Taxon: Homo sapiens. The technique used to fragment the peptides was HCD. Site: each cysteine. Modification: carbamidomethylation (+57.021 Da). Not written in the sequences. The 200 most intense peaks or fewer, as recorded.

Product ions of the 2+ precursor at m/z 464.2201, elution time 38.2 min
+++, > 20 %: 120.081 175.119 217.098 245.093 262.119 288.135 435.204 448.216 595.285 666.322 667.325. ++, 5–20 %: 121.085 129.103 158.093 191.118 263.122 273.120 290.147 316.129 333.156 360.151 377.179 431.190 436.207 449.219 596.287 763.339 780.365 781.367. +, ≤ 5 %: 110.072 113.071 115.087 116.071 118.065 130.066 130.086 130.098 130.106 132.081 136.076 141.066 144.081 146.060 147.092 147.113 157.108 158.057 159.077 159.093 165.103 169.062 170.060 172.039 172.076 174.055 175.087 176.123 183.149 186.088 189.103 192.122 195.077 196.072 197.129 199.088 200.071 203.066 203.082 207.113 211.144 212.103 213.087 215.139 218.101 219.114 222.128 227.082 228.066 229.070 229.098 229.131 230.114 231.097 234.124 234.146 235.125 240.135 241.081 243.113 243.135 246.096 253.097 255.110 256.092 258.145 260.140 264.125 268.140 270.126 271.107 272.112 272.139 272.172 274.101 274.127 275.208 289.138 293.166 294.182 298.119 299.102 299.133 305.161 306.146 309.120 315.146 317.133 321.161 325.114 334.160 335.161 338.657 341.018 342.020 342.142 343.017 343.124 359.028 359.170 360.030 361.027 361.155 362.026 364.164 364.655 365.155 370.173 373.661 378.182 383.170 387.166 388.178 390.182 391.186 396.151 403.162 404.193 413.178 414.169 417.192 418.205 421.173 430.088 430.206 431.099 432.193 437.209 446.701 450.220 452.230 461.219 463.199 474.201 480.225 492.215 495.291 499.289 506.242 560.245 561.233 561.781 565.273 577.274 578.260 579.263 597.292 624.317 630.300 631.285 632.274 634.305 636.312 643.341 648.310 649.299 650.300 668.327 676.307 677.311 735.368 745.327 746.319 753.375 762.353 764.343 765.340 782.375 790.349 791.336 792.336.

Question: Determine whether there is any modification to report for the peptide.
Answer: None to report.

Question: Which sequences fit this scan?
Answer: FNAFASDR (prob. 0.99)

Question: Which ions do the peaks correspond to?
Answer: 120.081 Imm-F, 121.085 Imm-F isotope, 141.066 internal AS-H2O, 157.108 y1-H2O+, 158.093 y1-NH3+, 159.077 internal AS, 175.119 y1+, 176.123 y1+ isotope, 186.088 internal NA, 191.118 internal AF-CO, 192.122 internal AF-CO isotope, 203.066 internal SD, 219.114 internal AF, 234.124 a2+, 245.093 b2-NH3+, 246.096 b2-NH3+ isotope, 262.119 b2+, 263.122 b2+ isotope, 264.125 b2+ 2nd isotope, 272.139 y2-H2O+, 273.120 y2-NH3+, 288.135 internal FAS-H2O, 289.138 internal FAS-H2O isotope, 290.147 y2+, 305.161 a3+, 306.146 internal FAS, 315.146 b3-H2O+, 316.129 b3-NH3+, 317.133 b3-NH3+ isotope, 333.156 b3+, 334.160 b3+ isotope, 335.161 b3+ 2nd isotope, 359.170 y3-H2O+, 360.151 y3-NH3+, 361.155 y3-NH3+ isotope, 377.179 y3+, 378.182 y3+ isotope, 404.193 internal NAFA, 421.173 internal FASD, 430.206 y4-H2O+, 431.190 y4-NH3+, 432.193 y4-NH3+ isotope, 448.216 y4+, 449.219 y4+ isotope, 450.220 y4+ 2nd isotope, 452.230 a4+, 480.225 b4+, 577.274 y5-H2O+, 578.260 y5-NH3+, 579.263 y5-NH3+ isotope, 595.285 y5+, 596.287 y5+ isotope, 597.292 y5+ 2nd isotope, 648.310 y6-H2O+, 649.299 y6-NH3+, 650.300 y6-NH3+ isotope, 666.322 y6+, 667.325 y6+ isotope, 668.327 y6+ 2nd isotope, 762.353 y7-H2O+, 763.339 y7-NH3+, 764.343 y7-NH3+ isotope, 765.340 y7-NH3+ 2nd isotope, 780.365 y7+, 781.367 y7+ isotope, 782.375 y7+ 2nd isotope

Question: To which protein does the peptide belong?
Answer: Polypeptide N-acetylgalactosaminyltransferase 6 (GALNT6, Q8NCL4), residues 142 to 149 (not unique: other genes encoding it, 1).

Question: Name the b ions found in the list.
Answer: b2, b3 and b4.

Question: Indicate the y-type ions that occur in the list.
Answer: y1, y2, y3, y4, y5, y6 and y7.